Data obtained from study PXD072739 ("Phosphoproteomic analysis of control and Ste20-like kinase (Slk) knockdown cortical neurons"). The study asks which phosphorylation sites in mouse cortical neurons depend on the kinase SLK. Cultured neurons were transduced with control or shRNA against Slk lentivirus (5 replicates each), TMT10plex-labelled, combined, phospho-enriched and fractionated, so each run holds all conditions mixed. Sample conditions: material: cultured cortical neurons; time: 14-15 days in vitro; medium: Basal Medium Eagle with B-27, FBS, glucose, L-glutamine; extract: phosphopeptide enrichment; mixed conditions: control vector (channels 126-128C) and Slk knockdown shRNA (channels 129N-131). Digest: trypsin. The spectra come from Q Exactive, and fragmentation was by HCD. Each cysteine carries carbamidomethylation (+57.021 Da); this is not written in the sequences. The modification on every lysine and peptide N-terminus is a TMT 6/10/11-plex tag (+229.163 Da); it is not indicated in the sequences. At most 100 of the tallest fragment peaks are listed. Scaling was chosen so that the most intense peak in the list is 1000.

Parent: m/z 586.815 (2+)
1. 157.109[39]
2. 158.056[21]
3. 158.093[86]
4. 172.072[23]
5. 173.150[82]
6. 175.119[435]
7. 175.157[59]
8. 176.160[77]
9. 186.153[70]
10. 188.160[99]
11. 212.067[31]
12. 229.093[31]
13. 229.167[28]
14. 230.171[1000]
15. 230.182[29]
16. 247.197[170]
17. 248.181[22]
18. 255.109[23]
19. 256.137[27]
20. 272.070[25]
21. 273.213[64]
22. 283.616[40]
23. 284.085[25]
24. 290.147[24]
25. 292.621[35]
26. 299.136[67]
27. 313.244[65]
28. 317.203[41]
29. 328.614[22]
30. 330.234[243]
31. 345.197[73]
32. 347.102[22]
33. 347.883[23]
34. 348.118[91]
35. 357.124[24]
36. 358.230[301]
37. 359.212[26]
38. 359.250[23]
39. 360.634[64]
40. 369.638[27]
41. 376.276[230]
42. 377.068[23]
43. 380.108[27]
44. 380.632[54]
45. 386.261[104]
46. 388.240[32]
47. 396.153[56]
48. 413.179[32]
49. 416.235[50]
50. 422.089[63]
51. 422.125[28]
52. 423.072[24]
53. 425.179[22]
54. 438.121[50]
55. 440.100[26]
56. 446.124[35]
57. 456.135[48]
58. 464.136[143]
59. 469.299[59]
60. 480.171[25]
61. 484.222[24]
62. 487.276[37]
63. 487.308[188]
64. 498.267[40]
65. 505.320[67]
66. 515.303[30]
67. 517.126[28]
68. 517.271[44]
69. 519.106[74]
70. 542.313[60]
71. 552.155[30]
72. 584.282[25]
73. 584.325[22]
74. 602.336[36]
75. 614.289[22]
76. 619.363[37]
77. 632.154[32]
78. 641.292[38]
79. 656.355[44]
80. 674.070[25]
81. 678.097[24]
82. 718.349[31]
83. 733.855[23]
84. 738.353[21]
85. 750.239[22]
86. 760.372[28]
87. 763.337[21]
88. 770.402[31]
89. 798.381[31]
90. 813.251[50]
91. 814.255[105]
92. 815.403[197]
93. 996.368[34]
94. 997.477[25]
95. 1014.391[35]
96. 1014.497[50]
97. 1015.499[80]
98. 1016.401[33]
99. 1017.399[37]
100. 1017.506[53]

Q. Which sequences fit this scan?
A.
* QPSNNLDR (0.99)

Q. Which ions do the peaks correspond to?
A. 175.119 (y1), 290.147 (y2), 517.271 (y4), 718.349 (y6), 815.403 (y7), 358.230 (b1), 542.313 (b3), 656.355 (b4), 770.402 (b5), 157.109 (y1-H2O), 158.093 (y1-NH3), 614.289 (y5-NH3), 798.381 (y7-NH3), 330.234 (a1), 299.136 (internal-PSN), 413.179 (internal-PSNN), 641.292 (internal-PSNNLD), 230.171 (tag ion)

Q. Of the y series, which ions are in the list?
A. y1, y2, y4, y6 and y7.